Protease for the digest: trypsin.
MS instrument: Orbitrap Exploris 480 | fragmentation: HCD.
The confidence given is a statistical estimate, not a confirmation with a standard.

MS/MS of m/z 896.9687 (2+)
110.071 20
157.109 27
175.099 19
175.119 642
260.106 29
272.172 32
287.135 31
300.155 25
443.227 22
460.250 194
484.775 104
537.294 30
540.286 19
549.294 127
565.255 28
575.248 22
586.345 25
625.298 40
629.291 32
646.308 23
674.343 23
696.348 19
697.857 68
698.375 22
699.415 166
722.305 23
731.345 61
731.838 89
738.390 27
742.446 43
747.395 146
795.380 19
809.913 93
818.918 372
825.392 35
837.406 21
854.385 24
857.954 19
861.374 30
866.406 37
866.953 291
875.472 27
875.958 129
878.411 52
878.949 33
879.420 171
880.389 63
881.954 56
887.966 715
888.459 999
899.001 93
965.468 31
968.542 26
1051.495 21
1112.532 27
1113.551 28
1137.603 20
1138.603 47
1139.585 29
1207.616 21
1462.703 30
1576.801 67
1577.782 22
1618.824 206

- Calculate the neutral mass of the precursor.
  1791.923 Da, obtained as 2 × (m/z − 1.00728).

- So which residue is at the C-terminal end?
  Arginine (R)

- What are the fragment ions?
  p-NH3++ (888.459), p-H2O++ (887.966), y1 (175.119), b15 (1618.824), y13++ (747.395), y9++ (549.294), y8++ (484.775), b15++ (809.913), y12++ (697.857), y6 (742.446), b8 (825.392), b14 (1462.703), y1-H2O (157.109), y13-H2O++ (738.390), y8 (968.542), y5 (586.345), b3 (300.155), b10 (1051.495), b11 (1207.616), b7 (696.348), y9-H2O++ (540.286)

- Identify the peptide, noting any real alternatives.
  IGEVPAEEPERPASRR
How sure: 99%
Looks chimeric with: MAGAPDHFQYHHQPR (2+), giving b3 (260.106), y2 (272.172), y6 (837.406), y7 (965.468), y8 (1112.532)